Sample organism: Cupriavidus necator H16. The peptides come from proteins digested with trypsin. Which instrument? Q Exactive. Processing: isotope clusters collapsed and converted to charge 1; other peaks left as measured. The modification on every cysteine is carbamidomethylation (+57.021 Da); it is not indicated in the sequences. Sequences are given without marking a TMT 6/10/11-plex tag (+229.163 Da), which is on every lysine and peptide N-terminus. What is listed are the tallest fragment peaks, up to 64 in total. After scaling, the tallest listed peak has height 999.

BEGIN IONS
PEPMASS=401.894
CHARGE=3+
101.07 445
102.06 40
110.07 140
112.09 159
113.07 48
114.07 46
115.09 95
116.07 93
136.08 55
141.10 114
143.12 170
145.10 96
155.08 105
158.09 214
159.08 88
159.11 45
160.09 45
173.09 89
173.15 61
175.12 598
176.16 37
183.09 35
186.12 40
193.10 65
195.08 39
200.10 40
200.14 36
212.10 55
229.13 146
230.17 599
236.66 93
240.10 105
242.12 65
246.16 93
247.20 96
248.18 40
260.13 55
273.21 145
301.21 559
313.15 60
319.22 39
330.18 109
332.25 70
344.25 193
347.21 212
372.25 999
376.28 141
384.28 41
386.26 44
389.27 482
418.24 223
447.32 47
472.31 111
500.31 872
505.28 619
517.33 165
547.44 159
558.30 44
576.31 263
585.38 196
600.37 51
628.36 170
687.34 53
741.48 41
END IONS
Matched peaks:
175.12 → y1
246.16 → y2
347.21 → y3
418.24 → y4
505.28 → y5
576.31 → y6
301.21 → b1
372.25 → b2
500.31 → b3
628.36 → b4
158.09 → y1-NH3
229.13 → y2-NH3
330.18 → y3-NH3
558.30 → y6-H2O
687.34 → y7-NH3
273.21 → a1
344.25 → a2
472.31 → a3
600.37 → a4
145.10 → int AT-CO
155.08 → int AT-H2O
159.08 → int AS
173.09 → int AT
200.10 → int AQ
242.12 → int SAT-H2O
260.13 → int SAT
101.07 → imm. Q
112.09 → imm. R-NH3
230.17 → intact tag
Sequence: AAQQASATAR - 99%
Mods: only the fixed ones
Molecular formula: C46[13C]4H87N16[15N]O17
Share of listed intensity explained: 71%
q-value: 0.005
Source protein: Phasin (phaP1, Q0KBV4)
Species: Cupriavidus necator